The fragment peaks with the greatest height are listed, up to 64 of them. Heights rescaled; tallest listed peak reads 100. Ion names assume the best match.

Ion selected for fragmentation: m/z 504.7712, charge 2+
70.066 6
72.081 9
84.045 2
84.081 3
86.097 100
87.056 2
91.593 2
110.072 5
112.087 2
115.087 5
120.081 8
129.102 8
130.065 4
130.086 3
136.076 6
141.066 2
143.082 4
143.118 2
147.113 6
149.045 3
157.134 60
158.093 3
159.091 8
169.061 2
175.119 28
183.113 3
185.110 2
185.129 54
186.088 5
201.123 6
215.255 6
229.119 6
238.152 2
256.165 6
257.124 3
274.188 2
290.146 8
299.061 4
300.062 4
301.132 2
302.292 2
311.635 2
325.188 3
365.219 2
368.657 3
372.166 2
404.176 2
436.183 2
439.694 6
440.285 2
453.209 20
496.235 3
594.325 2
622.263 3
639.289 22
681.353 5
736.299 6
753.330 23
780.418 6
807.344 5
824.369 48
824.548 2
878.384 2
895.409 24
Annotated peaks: 147.113 (y1), 365.219 (y3), 594.325 (y5), 681.353 (y6), 780.418 (y7), 229.119 (b2), 129.102 (y1-H2O), 130.086 (y1-NH3), 201.123 (a2), 72.081 (immonium V), 84.045 (immonium Q-NH3), 84.081 (immonium K-NH3), 86.097 (immonium L/I), 120.081 (immonium F)
Peptide candidates:
1. IDVSTQFAK	0.99
Modified residues: none
Precursor mass error: -0.9 ppm
Bond coverage: 5 of 8
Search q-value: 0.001
Protein match: Dolichyl-diphosphooligosaccharide--protein glycosyltransferase subunit 1 (RPN1, D7FKM8)
Residues: 37-45
Measured neutral mass: 1007.528 Da
Likely also present: LAANWYDR (2+), giving 175.119 (y1), 185.129 (b2), 256.165 (b3), 290.146 (y2), 453.209 (y3), 639.289 (y4), 753.330 (y5), 824.369 (y6), 895.409 (y7)

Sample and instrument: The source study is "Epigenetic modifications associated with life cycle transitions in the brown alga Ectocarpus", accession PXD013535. The origin of the sample is Ectocarpus siliculosus. Recorded for this sample: strain: Ec32; material: histones from isolated nuclei; extract: acid-extracted histones, SDS-PAGE gel band, protease digest. Digestion was done with trypsin. The peptide ions were fragmented by HCD; the mass spectrometer was Q Exactive HF-X.